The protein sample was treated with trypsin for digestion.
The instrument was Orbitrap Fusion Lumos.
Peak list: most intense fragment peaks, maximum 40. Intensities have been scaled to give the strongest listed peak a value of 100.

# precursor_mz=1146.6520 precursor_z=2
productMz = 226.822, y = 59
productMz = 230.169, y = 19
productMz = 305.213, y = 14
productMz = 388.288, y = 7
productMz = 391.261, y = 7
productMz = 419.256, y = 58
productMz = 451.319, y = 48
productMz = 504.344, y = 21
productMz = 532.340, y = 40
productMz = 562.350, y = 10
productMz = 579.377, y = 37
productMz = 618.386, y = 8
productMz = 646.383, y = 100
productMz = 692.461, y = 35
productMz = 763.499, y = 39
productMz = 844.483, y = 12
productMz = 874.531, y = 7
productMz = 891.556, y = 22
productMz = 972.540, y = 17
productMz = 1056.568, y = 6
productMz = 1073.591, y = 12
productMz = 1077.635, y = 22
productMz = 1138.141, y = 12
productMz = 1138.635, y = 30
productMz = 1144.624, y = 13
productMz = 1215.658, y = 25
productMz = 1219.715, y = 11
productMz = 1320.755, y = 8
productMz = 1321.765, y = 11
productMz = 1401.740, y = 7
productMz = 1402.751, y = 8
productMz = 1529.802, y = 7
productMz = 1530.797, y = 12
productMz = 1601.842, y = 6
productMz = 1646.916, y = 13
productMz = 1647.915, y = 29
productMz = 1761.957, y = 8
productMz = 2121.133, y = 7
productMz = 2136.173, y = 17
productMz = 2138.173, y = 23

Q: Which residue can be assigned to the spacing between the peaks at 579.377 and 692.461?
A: A difference of 113.084 is observed; it matches leucine or isoleucine (L/I), residue mass 113.084.

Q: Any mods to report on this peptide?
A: Modified: yes (a TMTpro tag on the N-terminus and a TMTpro tag on K15).

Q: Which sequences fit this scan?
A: [+304.2071]-NINPTQTAAWQALQK[+304.2071] [almost certain]

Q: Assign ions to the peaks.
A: 305.213 -> whole tag, 391.261 -> a1, 419.256 -> b1, 451.319 -> y1, 504.344 -> a2, 532.340 -> b2, 562.350 -> y2-NH3, 579.377 -> y2, 618.386 -> a3, 646.383 -> b3, 692.461 -> y3, 763.499 -> y4, 844.483 -> b5, 874.531 -> y5-NH3, 891.556 -> y5, 972.540 -> b6, 1056.568 -> b7-NH3, 1073.591 -> b7, 1077.635 -> y6, 1138.141 -> prec-NH3²⁺, 1138.635 -> prec-NH3²⁺ M+1, 1144.624 -> b8, 1215.658 -> b9, 1219.715 -> y8, 1320.755 -> y9, 1321.765 -> y9 M+1, 1401.740 -> b10, 1402.751 -> b10 M+1, 1529.802 -> b11, 1530.797 -> b11 M+1, 1646.916 -> y12

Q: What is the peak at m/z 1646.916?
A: At m/z 1646.916: y12, corresponding to the last 12 residues (PTQTAAWQALQK), charge 1+.

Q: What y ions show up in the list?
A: y1, y2, y3, y4, y5, y6, y8, y9 and y12.